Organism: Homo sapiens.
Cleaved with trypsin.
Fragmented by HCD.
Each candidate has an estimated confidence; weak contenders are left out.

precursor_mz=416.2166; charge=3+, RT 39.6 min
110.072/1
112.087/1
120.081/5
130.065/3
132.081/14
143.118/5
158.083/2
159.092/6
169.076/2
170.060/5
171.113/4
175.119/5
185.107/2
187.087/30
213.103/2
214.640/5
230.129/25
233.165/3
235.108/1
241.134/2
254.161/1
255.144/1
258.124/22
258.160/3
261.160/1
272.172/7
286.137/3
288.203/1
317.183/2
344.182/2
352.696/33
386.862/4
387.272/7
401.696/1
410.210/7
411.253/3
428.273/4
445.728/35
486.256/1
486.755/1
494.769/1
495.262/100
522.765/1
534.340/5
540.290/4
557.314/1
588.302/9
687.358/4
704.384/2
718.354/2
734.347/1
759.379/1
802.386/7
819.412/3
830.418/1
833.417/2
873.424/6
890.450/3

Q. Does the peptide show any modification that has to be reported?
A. Yes, the following: deamidation on N5.

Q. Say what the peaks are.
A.
immonium R-17 112.09
immonium F 120.08
VA-28 internal 143.12
immonium W 159.09
VA internal 171.11
y1 175.12
y3^2+ 214.64
a2 230.13
y2-18 254.16
y2-17 255.14
b2 258.12
y2 272.17
y5-17^2+ 344.18
y5^2+ 352.70
y6-17^2+ 401.70
y6^2+ 410.21
y3 428.27
y7^2+ 445.73
y8-18^2+ 486.26
y8^2+ 495.26
y4-17 540.29
y4 557.31
y9^2+ 588.30
y5-17 687.36
y5 704.38
y6-17 802.39
y6 819.41
y7-17 873.42
y7 890.45

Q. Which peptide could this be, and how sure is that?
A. AWVAN(deam)FERPR
How sure: 99%
Competing matches: n/a

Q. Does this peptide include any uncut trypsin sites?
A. Count: 0.

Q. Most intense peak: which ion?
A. m/z 495.262 is assigned as y8^2+, that is, the last 8 residues (VANFERPR), charge 2+.

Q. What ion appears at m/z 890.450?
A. You are looking at y7 at m/z 890.450, which corresponds to the last 7 residues (ANFERPR), charge 1+.